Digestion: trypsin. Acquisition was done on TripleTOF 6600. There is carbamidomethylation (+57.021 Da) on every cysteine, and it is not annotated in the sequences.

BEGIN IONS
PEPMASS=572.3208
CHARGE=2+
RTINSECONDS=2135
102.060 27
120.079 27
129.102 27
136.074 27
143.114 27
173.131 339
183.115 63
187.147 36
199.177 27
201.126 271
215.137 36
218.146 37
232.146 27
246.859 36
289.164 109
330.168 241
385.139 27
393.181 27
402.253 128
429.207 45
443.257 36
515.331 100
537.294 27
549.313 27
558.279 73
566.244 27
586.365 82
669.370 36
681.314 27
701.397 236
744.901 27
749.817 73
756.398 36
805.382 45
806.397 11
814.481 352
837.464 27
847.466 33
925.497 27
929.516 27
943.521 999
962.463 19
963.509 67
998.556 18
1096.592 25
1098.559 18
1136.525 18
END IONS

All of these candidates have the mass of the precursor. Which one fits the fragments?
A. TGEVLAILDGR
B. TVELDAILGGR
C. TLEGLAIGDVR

Candidate B. Looking at matched b and y ions, we get 0 for A, 11 for B and 2 for C.

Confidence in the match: very strong, 99%
Assignments:
943.52	y9
814.48	y8
173.13	a2
201.13	b2
330.17	b3
701.40	y7
402.25	y4
289.16	y3
515.33	y5
586.37	y6
558.28	b5
183.12	b2-18
443.26	b4
837.46	b8-18
925.50	y9-18